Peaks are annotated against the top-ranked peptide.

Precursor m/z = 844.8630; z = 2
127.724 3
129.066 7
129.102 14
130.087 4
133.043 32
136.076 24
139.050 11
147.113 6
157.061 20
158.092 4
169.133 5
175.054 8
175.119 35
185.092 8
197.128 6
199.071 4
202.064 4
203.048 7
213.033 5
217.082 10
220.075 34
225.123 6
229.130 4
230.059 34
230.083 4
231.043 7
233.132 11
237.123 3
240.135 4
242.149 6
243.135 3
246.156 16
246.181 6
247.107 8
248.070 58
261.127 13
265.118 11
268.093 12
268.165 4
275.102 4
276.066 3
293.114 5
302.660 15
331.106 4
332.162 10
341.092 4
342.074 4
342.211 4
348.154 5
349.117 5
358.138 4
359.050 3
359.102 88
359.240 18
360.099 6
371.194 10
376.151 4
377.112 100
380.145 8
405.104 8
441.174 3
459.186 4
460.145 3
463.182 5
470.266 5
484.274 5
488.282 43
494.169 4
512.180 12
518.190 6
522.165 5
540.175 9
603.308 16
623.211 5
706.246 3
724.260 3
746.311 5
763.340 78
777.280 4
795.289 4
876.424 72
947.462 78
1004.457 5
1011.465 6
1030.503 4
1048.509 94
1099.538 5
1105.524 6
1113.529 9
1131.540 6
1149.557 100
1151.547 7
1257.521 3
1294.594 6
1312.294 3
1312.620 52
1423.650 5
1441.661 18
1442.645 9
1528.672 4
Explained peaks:
133.04  a1
136.08  Imm-Y
158.09  y1-NH3
175.12  y1
199.07  internal-SE-H2O
217.08  internal-SE
220.08  a2
225.12  internal-EI-H2O
229.13  y2-NH3
230.06  b2-H2O
237.12  internal-YT-CO
243.14  internal-EI
246.16  y2
247.11  internal-YT-H2O
248.07  b2
265.12  internal-YT
275.10  internal-EY-H2O
276.07  internal-C(cam)D
293.11  internal-EY
342.21  y3-NH3
349.12  a3
359.10  b3-H2O
359.24  y3
377.11  b3
380.15  internal-SEY
405.10  internal-C(cam)DE
488.28  y4
512.18  a4
518.19  internal-IC(cam)DE
522.17  b4-H2O
540.18  b4
603.31  y5
623.21  b5-H2O
724.26  b6-H2O
746.31  y6-NH3
763.34  y6
876.42  y7
947.46  y8
1030.50  y9-H2O
1048.51  y9
1131.54  y10-H2O
1149.56  y10
1312.62  y11
1423.65  y12-H2O
1441.66  y12
Proposed peptide: C(cam)SEYTTAIC(cam)DEIAR [99%]
Modified residues: carbamidomethylation on C1 and carbamidomethylation on C9; Formula: C68H109N19O27S2; Monoisotopic mass: 1687.7182 Da; Intensity explained: 77%; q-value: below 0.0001; Neutral mass: 1687.711 Da

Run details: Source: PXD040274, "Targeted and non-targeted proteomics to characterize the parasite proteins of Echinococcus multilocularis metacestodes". Origin (species): Echinococcus multilocularis. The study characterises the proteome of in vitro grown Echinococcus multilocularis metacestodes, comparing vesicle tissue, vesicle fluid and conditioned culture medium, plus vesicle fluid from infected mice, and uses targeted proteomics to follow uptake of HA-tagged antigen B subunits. Sample details: material: metacestode vesicle tissue; method: nanoLC C18, Q Exactive, data-dependent label-free. Protease for the digest: trypsin. Fragmentation mode: HCD.